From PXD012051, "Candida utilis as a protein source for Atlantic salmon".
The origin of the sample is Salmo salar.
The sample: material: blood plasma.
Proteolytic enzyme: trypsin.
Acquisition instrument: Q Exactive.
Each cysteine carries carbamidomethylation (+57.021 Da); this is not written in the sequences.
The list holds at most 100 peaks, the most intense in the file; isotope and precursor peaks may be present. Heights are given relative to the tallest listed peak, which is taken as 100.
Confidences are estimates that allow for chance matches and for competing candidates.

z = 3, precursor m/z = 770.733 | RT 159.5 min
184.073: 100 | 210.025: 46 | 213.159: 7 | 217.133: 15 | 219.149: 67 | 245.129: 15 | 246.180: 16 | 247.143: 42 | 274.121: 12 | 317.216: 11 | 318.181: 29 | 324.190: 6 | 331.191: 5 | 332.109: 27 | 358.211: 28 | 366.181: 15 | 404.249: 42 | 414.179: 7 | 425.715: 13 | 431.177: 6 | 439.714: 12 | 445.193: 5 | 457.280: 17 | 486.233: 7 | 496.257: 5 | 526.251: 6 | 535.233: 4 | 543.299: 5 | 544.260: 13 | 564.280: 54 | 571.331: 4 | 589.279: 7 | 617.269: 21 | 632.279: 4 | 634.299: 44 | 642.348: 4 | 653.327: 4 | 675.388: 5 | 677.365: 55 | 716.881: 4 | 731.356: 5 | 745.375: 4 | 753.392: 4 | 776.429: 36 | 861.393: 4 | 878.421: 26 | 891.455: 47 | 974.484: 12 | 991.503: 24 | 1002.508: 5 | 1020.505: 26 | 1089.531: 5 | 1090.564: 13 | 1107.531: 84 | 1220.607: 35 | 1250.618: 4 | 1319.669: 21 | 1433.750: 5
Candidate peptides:
  VFAMANPFIVISEDVLCSAVK	99%
Mods: only the fixed ones
Monoisotopic mass: 2309.1800 Da
Cleavages seen: 16 of 20
From protein: LOW QUALITY PROTEIN: complement C3 (LOC106586139, A0A1S3PMF1)
Location: 1071-1091
Species: Salmo salar
Precursor neutral mass: 2309.177 Da
Stretches of unproven order: V1-F2, M4-N6, V20-K21
Explained peaks:
246.180 y(2)+
317.216 y(3)+
404.249 y(4)+
564.280 y(5)+
677.365 y(6)+
776.429 y(7)+
891.455 y(8)+
1020.505 y(9)+
1107.531 y(10)+
1220.607 y(11)+
1319.669 y(12)+
716.881 y(13)++
247.143 b(2)+
318.181 b(3)+
634.299 b(6)+
731.356 b(7)+
878.421 b(8)+
991.503 b(9)+
1090.564 b(10)+
1089.531 y(10)-H2O+
617.269 b(6)-NH3+
861.393 b(8)-NH3+
974.484 b(9)-NH3+
219.149 a(2)+
213.159 int. IV
217.133 int. PF-CO
245.129 int. PF
274.121 int. LC
332.109 int. SED
358.211 int. PFI
414.179 int. MANP
431.177 int. SEDV
445.193 int. ISED
457.280 int. PFIV